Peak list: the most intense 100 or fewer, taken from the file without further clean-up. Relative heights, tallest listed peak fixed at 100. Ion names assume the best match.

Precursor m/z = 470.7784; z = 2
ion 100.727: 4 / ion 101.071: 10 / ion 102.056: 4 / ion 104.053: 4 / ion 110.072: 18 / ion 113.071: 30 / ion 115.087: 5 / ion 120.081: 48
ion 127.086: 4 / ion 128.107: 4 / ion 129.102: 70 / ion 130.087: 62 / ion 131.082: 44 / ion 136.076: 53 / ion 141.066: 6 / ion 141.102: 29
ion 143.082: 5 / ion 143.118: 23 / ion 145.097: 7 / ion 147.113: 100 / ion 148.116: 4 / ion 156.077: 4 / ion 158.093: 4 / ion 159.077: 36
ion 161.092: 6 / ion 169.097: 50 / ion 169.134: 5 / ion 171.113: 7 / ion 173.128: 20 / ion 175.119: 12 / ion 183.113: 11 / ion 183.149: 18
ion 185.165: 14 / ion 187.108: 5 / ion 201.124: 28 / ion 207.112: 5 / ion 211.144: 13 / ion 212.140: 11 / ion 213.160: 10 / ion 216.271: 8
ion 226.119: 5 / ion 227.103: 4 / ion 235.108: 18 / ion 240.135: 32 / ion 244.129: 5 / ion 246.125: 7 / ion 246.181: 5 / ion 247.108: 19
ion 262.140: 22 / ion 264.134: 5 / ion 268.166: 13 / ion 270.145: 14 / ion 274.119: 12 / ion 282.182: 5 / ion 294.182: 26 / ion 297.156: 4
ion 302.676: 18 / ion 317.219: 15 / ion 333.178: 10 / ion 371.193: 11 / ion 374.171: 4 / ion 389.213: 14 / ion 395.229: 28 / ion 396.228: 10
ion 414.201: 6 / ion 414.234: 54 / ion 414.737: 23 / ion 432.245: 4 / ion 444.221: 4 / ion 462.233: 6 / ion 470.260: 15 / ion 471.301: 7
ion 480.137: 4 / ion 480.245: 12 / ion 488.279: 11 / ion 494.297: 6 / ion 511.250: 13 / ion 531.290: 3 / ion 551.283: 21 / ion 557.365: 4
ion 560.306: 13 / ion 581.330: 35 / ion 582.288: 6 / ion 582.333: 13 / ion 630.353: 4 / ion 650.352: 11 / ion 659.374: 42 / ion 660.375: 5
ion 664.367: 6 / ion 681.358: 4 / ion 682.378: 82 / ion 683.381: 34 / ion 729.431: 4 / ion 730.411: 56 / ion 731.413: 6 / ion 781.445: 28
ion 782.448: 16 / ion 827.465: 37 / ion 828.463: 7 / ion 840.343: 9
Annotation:
147.11: y(1)
246.18: y(2)
317.22: y(3)
432.25: y(4)
560.31: y(5)
659.37: y(6)
730.41: y(7)
827.47: y(8)
414.23: y(8) 2+
211.14: b(2)
282.18: b(3)
129.10: y(1)-H2O
130.09: y(1)-NH3
183.15: a(2)
268.17: int PAV
396.23: int PAVQ
414.20: int AVQD
511.25: int PAVQD
582.29: int PAVQDA
101.07: imm. Q
148.12: y(1) iso1
414.74: y(8) 2+ iso1
660.38: y(6) iso1
731.41: y(7) iso1
828.46: y(8) iso1
First choice: IPAVQDAVK
P(correct): 99%
Molecular formula: C42H73N11O13 | Mass error: +3.5 ppm | Matched intensity: 35% | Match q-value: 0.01 | Neutral mass: 939.542 Da | Order not fixed by the main ion series: none

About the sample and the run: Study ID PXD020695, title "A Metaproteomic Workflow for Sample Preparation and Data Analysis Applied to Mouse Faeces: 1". Faecal microbial cells extracted in phosphate/Tween buffer, SDS lysis with bead beating, acetone/methanol precipitation, LysC/trypsin digestion, C18 StageTips; EASY-nLC 1200 with 20 cm C18 column, 113 min gradient, Q Exactive HF top-12 DDA with HCD. The sample: organism: mouse gut metagenome; material: faeces. Digestion enzyme: trypsin. Fragmentation by HCD; spectra measured on Q Exactive HF.